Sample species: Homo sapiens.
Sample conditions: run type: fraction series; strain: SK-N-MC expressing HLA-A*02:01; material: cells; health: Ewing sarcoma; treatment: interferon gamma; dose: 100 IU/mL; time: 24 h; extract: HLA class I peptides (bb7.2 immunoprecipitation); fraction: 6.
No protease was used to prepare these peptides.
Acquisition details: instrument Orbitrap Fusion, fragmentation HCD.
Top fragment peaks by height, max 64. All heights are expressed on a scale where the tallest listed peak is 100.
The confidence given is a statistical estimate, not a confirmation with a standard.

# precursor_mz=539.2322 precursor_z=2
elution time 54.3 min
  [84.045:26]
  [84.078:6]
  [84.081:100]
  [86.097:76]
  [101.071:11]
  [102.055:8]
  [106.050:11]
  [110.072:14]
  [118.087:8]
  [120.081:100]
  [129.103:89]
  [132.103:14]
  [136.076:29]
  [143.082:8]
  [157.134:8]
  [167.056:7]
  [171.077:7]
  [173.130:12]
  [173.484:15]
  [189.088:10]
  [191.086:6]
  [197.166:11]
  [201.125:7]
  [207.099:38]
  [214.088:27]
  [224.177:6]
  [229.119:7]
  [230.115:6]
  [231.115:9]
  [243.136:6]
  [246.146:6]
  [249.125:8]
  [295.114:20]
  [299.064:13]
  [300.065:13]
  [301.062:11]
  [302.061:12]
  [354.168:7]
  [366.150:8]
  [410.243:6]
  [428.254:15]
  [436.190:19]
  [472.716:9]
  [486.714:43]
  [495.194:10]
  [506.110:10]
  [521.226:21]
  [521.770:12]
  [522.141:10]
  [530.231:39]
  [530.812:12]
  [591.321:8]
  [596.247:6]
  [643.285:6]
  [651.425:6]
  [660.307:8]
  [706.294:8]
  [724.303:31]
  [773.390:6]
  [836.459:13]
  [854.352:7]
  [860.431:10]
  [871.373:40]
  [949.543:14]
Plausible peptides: {"FM[Oxidation]AETQFTS": 0.99}
Mods: oxidation on M2; Formula: C47H68N10O17S; Mass error: +1.3 ppm; Intensity explained: 35%; Backbone bonds with an ion: 7 of 8; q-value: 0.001; Order taken from the database: F1-M2
Assignments:
106.05 → y(1)
207.10 → y(2)
354.17 → y(3)
295.11 → b(2)
366.15 → b(3)
495.19 → b(4)
596.25 → b(5)
724.30 → b(6)
871.37 → b(7)
189.09 → y(2)-H2O
231.12 → b(2)-CH4SO
660.31 → b(6)-CH4SO
706.29 → b(6)-H2O
854.35 → b(7)-NH3
530.23 → precursor-H2O++
84.05 → E-H2O immonium
101.07 → Q immonium
102.06 → E immonium
120.08 → F immonium